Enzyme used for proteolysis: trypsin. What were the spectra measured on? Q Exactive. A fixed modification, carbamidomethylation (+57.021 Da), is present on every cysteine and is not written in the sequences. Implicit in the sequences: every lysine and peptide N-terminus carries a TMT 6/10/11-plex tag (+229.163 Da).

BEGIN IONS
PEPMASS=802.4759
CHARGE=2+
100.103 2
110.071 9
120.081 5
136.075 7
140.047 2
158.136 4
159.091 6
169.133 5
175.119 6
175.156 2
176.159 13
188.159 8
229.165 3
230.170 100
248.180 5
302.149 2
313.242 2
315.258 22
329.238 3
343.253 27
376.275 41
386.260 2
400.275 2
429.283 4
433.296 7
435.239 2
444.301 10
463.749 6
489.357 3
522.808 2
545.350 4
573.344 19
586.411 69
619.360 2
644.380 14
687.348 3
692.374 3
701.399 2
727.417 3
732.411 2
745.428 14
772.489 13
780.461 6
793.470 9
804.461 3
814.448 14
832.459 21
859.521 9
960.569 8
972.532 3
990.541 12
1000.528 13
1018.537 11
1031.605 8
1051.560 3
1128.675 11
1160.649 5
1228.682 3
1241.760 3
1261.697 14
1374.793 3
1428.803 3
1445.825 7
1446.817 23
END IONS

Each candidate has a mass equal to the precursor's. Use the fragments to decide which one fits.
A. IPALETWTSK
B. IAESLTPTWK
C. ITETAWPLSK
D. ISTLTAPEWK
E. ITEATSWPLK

Option E. In terms of matched b and y ions, the counts are 4 for A, 4 for B, 10 for C, 4 for D and 17 for E.

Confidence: 0.99
Annotated peaks: {"376.275": "y1", "489.357": "y2", "586.411": "y3", "772.489": "y4", "859.521": "y5", "960.569": "y6", "1031.605": "y7", "1160.649": "y8", "1261.697": "y9", "343.253": "b1", "444.301": "b2", "573.344": "b3", "644.380": "b4", "745.428": "b5", "832.459": "b6", "1018.537": "b7", "1228.682": "b9", "727.417": "b5-H2O", "814.448": "b6-H2O", "1000.528": "b7-H2O", "315.258": "a1", "545.350": "a3", "804.461": "a6", "990.541": "a7", "793.470": "parent-H2O²⁺", "159.091": "Imm-W", "230.170": "tag ion"}